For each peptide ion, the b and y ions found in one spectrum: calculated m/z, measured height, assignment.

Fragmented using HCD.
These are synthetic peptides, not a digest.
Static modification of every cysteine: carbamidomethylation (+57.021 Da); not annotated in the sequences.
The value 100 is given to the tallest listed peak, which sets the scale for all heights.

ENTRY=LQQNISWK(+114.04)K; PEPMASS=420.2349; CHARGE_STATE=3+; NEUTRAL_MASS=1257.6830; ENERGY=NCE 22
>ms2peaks
  147.113 10 <y1>
  242.150 60 <b2>
  288.169 5 <y3++>
  331.685 17 <y4++>
  370.208 12 <b3>
  388.227 7 <y5++>
  389.251 22 <y2>
  484.251 98 <b4>
  509.277 43 <y7++>
  575.330 57 <y3>
  597.336 34 <b5>
  662.362 100 <y4>
  684.367 5 <b6>
  775.446 10 <y5>
  870.447 4 <b7>
  889.489 6 <y6>
$$$$

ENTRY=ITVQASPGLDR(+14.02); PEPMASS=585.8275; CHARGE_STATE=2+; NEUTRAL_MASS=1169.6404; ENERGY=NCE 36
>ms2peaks
  189.135 33 <y1>
  215.139 31 <b2>
  286.164 16 <y5++>
  304.162 4 <y2>
  314.207 1 <b3>
  329.680 3 <y6++>
  417.246 2 <y3>
  429.227 2 <y8++>
  442.266 2 <b4>
  474.267 9 <y4>
  513.303 2 <b5>
  571.320 71 <y5>
  658.352 64 <y6>
  729.389 100 <y7>
  857.448 55 <y8>
  956.516 30 <y9>
  1057.564 8 <y10>
$$$$

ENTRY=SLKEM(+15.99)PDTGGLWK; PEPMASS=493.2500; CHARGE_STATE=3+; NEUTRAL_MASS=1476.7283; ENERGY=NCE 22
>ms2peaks
  147.113 8 <y1>
  201.123 23 <b2>
  303.152 18 <b5++>
  331.187 6 <y6++>
  333.192 5 <y2>
  409.192 45 <b7++>
  437.227 35 <y8++>
  458.261 6 <b4>
  459.715 25 <b8++>
  503.298 8 <y4>
  560.319 43 <y5>
  605.296 35 <b5>
  639.313 100 <y11++>
  661.367 66 <y6>
  695.855 8 <y12++>
  776.394 9 <y7>
  817.376 5 <b7>
  873.446 17 <y8>
$$$$

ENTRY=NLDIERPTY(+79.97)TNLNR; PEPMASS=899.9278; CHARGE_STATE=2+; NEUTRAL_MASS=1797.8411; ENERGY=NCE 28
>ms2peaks
  175.119 27 <y1>
  228.134 9 <b2>
  289.162 6 <y2>
  607.788 31 <y9++>
  672.309 9 <y10++>
  728.851 100 <y11++>
  741.389 32 <b6>
  786.364 32 <y12++>
  842.906 6 <y13++>
  1058.467 41 <y8>
  1397.610 7 <b11>
  1624.737 8 <b13>
$$$$

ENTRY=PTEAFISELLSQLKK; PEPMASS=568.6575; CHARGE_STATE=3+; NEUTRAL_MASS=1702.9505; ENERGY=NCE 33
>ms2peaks
  147.113 16 <y1>
  199.108 17 <b2>
  275.208 21 <y2>
  302.195 3 <y5++>
  328.150 17 <b3>
  358.737 11 <y6++>
  388.292 15 <y3>
  399.187 35 <b4>
  415.279 10 <y7++>
  479.800 3 <y8++>
  516.350 12 <y4>
  523.316 14 <y9++>
  546.256 70 <b5>
  579.858 8 <y10++>
  603.382 100 <y5>
  653.392 8 <y11++>
  659.340 29 <b6>
  688.911 13 <y12++>
  716.466 82 <y6>
  746.372 8 <b7>
  753.432 15 <y13++>
  803.956 21 <y14++>
  829.551 43 <y7>
  875.415 24 <b8>
  958.593 22 <y8>
  988.499 8 <b9>
  1045.625 57 <y9>
  1158.709 12 <y10>
  1305.778 4 <y11>
  1376.815 3 <y12>
$$$$

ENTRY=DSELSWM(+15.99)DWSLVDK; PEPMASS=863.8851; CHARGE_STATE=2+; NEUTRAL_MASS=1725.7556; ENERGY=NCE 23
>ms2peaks
  147.113 6 <y1>
  203.066 7 <b2>
  262.140 53 <y2>
  332.109 74 <b3>
  361.208 30 <y3>
  445.193 39 <b4>
  474.292 14 <y4>
  532.225 25 <b5>
  561.324 25 <y5>
  598.276 6 <y9++>
  641.792 11 <y10++>
  698.334 34 <y11++>
  718.304 5 <b6>
  747.404 10 <y6>
  762.856 14 <y12++>
  806.372 2 <y13++>
  862.430 25 <y7>
  865.340 8 <b7>
  980.367 4 <b8>
  1009.466 44 <y8>
  1166.446 9 <b9>
  1195.545 57 <y9>
  1253.478 5 <b10>
  1282.577 100 <y10>
  1366.562 5 <b11>
  1395.661 15 <y11>
  1465.630 10 <b12>
  1580.657 2 <b13>
$$$$

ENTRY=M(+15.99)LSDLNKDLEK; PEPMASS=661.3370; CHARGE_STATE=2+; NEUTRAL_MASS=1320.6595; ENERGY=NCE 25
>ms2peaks
  147.113 40 <y1>
  261.127 52 <b2>
  276.155 20 <y2>
  348.159 16 <b3>
  389.239 36 <y3>
  463.186 20 <b4>
  504.266 12 <y4>
  531.277 24 <y9++>
  576.270 8 <b5>
  587.819 8 <y10++>
  588.284 4 <b10++>
  632.361 12 <y5>
  746.404 24 <y6>
  859.488 24 <y7>
  933.435 32 <b8>
  974.515 28 <y8>
  1046.519 16 <b9>
  1061.547 100 <y9>
  1174.631 12 <y10>
  1175.561 24 <b10>
$$$$